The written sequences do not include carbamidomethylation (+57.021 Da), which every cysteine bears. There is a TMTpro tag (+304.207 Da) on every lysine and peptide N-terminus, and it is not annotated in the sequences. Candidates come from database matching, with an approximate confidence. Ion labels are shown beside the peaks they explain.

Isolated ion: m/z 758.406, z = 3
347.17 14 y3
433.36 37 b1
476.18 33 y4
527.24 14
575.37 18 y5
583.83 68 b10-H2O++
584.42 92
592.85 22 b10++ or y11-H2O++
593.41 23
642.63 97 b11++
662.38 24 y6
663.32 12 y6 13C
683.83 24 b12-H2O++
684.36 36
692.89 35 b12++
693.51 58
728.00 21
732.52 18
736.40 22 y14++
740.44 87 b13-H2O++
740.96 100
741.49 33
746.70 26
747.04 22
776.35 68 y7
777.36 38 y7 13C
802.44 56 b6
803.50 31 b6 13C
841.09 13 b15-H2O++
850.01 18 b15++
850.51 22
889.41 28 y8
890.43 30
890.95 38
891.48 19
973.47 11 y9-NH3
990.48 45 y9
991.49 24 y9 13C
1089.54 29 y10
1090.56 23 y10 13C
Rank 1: QPGSGAPATLVTLNSVEDGR
Assignment confidence: firm, 99%
Alternative assignments: none close
PTMs: only the fixed ones | Chemical formula: C90[13C]7H162N26[15N]2O34 | Explained intensity: 61% | Cleavages seen: 10 of 19 | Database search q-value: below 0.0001 | Species: Streptomyces formicae

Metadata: Taxon: Streptomyces formicae. Recorded for this sample: material: whole-cell biomass; medium: SFM agar; time: 5 days growth. Peptides were produced with trypsin as the protease. The measurements used Orbitrap Eclipse as the mass spectrometer and CID for fragmentation. MS2 resolution: low (0.5 m/z tolerance).